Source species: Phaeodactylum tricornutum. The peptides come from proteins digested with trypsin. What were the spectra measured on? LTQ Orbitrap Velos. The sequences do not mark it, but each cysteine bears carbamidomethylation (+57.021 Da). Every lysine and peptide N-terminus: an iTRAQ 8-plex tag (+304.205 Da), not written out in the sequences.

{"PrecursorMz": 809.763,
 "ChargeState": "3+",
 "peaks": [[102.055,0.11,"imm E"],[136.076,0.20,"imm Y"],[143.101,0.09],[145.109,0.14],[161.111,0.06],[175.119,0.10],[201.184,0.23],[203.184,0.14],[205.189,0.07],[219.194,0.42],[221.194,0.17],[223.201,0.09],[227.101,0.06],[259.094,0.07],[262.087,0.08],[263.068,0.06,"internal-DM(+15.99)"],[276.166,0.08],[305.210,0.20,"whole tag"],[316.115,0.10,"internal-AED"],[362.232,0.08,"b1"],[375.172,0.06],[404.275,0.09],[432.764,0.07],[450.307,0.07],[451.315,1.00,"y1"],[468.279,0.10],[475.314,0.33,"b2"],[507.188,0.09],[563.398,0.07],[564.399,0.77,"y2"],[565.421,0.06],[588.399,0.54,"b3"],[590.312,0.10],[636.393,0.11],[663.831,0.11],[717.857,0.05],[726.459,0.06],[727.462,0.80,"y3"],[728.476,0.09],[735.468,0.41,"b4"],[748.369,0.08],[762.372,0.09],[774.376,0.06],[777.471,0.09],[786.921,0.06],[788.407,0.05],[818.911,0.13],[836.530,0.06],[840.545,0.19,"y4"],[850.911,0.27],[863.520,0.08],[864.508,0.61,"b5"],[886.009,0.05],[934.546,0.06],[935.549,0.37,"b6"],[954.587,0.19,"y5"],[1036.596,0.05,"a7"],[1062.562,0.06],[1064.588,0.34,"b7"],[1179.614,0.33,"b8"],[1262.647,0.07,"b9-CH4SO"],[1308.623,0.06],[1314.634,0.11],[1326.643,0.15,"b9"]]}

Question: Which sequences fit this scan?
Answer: {"GLLFEAEDM(+15.99)M(+15.99)NLYIK": 0.99}

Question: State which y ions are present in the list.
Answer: y1, y2, y3, y4 and y5.

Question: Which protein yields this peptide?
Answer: Small nuclear ribonucleoprotein Sm D3 (PTTT1_LOCUS40067, A0A8J9TBX4), residues 36 to 50.

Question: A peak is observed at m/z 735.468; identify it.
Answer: m/z 735.468: b4, the first 4 residues (GLLF), charge 1+.

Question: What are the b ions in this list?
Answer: b1, b2, b3, b4, b5, b6, b7, b8 and b9.